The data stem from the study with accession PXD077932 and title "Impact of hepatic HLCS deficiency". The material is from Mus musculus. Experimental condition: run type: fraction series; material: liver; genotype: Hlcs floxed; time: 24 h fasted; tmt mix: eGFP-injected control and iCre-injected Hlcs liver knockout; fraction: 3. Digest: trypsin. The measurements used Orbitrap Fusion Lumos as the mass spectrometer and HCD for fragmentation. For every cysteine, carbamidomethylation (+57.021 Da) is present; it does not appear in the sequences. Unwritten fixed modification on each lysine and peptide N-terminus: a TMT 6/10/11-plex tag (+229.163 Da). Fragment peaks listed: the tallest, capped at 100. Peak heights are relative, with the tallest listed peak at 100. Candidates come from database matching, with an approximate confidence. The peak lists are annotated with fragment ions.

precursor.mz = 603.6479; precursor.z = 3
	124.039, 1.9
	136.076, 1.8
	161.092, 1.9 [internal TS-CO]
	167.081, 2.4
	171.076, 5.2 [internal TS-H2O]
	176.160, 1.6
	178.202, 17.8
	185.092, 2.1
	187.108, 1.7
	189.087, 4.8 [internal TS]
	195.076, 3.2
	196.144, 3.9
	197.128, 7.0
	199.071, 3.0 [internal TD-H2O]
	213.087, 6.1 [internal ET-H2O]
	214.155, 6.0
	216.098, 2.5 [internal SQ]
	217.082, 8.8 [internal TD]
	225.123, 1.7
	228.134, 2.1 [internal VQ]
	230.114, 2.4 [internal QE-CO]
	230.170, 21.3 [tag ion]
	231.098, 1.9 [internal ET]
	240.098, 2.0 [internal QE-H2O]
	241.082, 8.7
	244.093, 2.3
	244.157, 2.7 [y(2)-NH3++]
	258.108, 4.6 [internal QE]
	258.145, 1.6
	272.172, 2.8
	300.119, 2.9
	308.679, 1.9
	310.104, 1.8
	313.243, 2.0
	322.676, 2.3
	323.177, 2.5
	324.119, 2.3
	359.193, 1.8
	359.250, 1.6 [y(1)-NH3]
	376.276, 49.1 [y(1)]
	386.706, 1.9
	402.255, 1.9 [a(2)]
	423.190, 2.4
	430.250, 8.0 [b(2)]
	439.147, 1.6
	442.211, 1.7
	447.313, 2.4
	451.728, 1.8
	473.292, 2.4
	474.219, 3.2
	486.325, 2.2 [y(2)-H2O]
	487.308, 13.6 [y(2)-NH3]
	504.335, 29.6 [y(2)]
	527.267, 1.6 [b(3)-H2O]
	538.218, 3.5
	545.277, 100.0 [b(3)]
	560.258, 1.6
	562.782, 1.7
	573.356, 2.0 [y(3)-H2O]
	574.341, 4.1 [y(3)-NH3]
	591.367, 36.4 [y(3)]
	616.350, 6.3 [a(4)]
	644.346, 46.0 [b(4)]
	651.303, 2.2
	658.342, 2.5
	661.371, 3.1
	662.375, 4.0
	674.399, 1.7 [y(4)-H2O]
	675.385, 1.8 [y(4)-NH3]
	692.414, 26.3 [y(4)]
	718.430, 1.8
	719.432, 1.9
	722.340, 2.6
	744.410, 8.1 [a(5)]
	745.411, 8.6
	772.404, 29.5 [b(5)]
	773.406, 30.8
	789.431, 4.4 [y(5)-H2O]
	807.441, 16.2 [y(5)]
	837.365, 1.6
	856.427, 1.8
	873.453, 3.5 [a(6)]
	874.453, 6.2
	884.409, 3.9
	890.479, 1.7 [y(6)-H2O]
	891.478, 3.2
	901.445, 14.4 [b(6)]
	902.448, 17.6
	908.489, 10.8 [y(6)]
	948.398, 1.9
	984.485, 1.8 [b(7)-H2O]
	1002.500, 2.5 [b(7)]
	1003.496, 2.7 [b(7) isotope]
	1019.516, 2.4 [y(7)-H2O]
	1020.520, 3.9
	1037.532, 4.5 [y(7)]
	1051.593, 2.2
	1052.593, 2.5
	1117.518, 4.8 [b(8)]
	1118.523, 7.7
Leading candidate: AEDVQETDTSQK (confident)
Mods: only the fixed ones | Bonds covered: 10 of 11 | Residues the ladder does not order: A1-E2